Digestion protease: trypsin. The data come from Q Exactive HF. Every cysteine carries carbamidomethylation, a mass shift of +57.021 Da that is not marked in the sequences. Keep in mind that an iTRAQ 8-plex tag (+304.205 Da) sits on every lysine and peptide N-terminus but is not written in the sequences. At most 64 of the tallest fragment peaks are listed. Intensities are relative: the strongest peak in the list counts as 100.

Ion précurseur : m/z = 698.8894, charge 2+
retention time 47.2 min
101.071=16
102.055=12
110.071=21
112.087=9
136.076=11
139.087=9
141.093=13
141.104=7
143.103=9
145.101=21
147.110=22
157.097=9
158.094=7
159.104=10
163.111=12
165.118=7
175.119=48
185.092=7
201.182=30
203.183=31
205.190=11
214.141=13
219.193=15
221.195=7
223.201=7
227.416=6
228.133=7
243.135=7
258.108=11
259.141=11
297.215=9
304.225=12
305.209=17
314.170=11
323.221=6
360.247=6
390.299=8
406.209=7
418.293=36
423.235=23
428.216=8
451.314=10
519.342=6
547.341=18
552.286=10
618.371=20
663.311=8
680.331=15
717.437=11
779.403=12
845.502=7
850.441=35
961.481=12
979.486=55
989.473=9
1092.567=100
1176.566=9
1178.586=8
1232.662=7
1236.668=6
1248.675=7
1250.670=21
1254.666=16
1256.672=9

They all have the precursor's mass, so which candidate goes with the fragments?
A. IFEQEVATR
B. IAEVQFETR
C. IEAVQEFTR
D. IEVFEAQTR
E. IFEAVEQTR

Candidate C: IEAVQEFTR.

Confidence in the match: very strong
What each peak is: immonium Q 101.07, immonium E 102.06, immonium R-NH3 112.09, y1-NH3 158.09, y1 175.12, y2-NH3 259.14, a1 390.30, y3-NH3 406.21, b1 418.29, y3 423.24, internal EAVQ 428.22, a2 519.34, b2 547.34, y4 552.29, b3 618.37, y5-NH3 663.31, y5 680.33, b4 717.44, y6 779.40, b5 845.50, y7 850.44, y8-H2O 961.48, y8 979.49